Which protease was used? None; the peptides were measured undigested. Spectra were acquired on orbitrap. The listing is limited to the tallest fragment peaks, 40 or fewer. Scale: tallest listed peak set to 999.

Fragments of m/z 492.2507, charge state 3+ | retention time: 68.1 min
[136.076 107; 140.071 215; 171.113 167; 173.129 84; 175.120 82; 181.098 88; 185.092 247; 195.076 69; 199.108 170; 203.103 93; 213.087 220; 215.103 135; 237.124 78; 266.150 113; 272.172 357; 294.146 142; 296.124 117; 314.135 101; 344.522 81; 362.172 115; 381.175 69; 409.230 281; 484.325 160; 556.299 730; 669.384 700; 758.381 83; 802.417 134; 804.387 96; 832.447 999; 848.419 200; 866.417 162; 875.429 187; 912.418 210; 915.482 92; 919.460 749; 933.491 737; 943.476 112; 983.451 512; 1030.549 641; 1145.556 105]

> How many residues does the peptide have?
12 amino acid residues.

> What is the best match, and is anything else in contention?
ETVDPTYIFHPR
Confidence: confident

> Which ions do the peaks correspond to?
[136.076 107 immonium Y; 140.071 215 ?; 171.113 167 internal-PT-CO; 173.129 84 ?; 175.120 82 y1; 181.098 88 internal-PT-H2O; 185.092 247 ?; 195.076 69 ?; 199.108 170 internal-PT; 203.103 93 a2; 213.087 220 b2-H2O; 215.103 135 internal-VD; 237.124 78 ?; 266.150 113 ?; 272.172 357 y2; 294.146 142 ?; 296.124 117 internal-DPT-H2O; 314.135 101 internal-DPT; 344.522 81 ?; 362.172 115 internal-PTY; 381.175 69 ?; 409.230 281 y3; 484.325 160 ?; 556.299 730 y4; 669.384 700 y5; 758.381 83 ?; 802.417 134 ?; 804.387 96 ?; 832.447 999 y6; 848.419 200 ?; 866.417 162 ?; 875.429 187 ?; 912.418 210 ?; 915.482 92 y7-H2O; 919.460 749 ?; 933.491 737 y7; 943.476 112 ?; 983.451 512 ?; 1030.549 641 y8; 1145.556 105 ?]

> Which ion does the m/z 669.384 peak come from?
m/z 669.384, ion y5, the last 5 residues (IFHPR), charge 1+.

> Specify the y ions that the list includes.
y1, y2, y3, y4, y5, y6, y7 and y8.